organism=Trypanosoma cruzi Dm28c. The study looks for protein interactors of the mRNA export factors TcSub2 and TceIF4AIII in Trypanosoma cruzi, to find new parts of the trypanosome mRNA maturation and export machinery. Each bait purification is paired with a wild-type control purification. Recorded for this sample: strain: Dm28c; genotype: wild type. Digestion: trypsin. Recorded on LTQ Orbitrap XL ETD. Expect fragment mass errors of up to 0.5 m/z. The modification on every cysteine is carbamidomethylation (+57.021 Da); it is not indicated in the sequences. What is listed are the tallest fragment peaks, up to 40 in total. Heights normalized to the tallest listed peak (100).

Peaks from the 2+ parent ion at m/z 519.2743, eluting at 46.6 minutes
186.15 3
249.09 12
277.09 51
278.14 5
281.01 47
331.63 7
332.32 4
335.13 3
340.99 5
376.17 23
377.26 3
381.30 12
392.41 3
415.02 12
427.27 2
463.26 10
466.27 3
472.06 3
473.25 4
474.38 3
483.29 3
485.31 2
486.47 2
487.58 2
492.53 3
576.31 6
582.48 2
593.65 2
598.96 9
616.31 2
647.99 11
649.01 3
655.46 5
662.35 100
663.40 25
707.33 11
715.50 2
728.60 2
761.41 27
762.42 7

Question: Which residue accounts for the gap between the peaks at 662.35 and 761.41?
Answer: The residue mass of valine (V) is 99.07, which matches the gap of 99.06.

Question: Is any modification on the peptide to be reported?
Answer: No, none.

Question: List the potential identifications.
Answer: FEVPVQYR
ID confidence: very likely

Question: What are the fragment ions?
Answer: 466.27 [y3+]; 662.35 [y5+]; 331.63 [y5++]; 761.41 [y6+]; 381.30 [y6++]; 277.09 [b2+]; 376.17 [b3+]; 473.25 [b4+]; 249.09 [a2+]; 377.26 [b3+ isotope]; 663.40 [y5+ isotope]; 762.42 [y6+ isotope]